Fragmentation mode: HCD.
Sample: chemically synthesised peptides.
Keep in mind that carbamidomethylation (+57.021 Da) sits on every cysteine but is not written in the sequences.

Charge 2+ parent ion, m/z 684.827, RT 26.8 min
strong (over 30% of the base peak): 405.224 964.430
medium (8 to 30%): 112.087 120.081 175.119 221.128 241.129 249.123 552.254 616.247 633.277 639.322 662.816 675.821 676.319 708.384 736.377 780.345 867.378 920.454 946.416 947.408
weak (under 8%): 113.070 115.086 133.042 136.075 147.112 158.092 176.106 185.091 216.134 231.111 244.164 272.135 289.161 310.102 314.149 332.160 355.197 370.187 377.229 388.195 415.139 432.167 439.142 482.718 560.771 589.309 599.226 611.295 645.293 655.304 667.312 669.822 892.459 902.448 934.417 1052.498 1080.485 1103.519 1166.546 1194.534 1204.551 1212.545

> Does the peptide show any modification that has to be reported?
No.

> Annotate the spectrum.
y8+ (964.430); b3+ (405.224); y5+ (633.277); immonium F (120.081); b6+ (736.377); p-NH3++ (676.319); y9-NH3++ (552.254); y1+ (175.119); a6+ (708.384); p-H2O++ (675.821); a2+ (221.128); immonium R-NH3 (112.087); y6+ (780.345); b2+ (249.123); y5-NH3+ (616.247); y7+ (867.378); y8-NH3+ (947.408); b8+ (920.454); y8-H2O+ (946.416); y9++ (560.771); y8++ (482.718); b3-NH3+ (388.195); y2-NH3+ (272.135); a3+ (377.229); a9+ (1052.498); b10+ (1194.534); b2-H2O+ (231.111); immonium C(cam) (133.042); a10+ (1166.546); y3-NH3+ (432.167); internal-PS (185.091); y1-NH3+ (158.092); b5+ (589.309); b8-H2O+ (902.448); y10-NH3+ (1204.551); internal-PSF-H2O (314.149); b9+ (1080.485); y10++ (611.295); internal-PSF (332.160); y2+ (289.161)

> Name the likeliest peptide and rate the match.
FTRPSFPSCNR - high, 99%